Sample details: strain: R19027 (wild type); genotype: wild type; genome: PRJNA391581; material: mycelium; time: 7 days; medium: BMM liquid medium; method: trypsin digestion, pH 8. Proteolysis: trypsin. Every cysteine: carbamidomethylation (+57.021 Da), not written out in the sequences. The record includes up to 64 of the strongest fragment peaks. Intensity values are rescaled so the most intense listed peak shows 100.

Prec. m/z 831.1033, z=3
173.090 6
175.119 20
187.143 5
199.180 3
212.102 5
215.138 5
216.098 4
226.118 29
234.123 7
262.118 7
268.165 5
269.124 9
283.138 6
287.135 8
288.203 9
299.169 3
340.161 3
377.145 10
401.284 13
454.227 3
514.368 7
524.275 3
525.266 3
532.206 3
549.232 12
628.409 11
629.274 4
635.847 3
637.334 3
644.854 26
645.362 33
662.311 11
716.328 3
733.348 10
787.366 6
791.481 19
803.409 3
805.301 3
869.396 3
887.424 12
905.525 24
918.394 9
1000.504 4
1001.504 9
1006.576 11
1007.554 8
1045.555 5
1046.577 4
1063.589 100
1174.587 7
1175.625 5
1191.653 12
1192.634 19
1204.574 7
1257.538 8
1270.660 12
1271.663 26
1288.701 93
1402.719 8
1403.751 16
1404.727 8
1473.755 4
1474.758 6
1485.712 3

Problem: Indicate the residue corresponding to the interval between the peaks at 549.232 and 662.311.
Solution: A residue mass of 113.084, that of leucine or isoleucine (L/I), matches the observed gap of 113.079.

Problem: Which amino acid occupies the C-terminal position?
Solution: That is arginine (R).

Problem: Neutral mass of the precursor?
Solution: The expression (m/z − 1.00728) × 3 evaluates to 2490.288 Da.

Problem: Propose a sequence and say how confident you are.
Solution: ATNFDIAATLANPQGTNYNLLIR, confident, 99%

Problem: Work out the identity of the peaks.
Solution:
* 175.119 = y1
* 288.203 = y2
* 401.284 = y3
* 514.368 = y4
* 628.409 = y5
* 791.481 = y6
* 905.525 = y7
* 1006.576 = y8
* 1063.589 = y9
* 1191.653 = y10
* 1288.701 = y11
* 644.854 = y11(2+)
* 1402.719 = y12
* 1473.755 = y13
* 173.090 = b2
* 287.135 = b3
* 549.232 = b5
* 662.311 = b6
* 733.348 = b7
* 1485.712 = b15
* 1046.577 = y9-17
* 1271.663 = y11-17
* 635.847 = y11-18(2+)
* 269.124 = b3-18
* 532.206 = b5-17
* 716.328 = b7-17
* 787.366 = b8-17
* 887.424 = b9-18
* 1000.504 = b10-18
* 1001.504 = b10-17
* 187.143 = int(TL-28)
* 212.102 = int(NP)
* 215.138 = int(TL)
* 216.098 = int(TN)
* 226.118 = int(PQ)
* 234.123 = int(NF-28)
* 262.118 = int(NF)
* 283.138 = int(ANP)
* 299.169 = int(LAN)
* 340.161 = int(NPQ)
* 377.145 = int(NFD)
* 645.362 = y11(2+) iso1
* 1474.758 = y13 iso1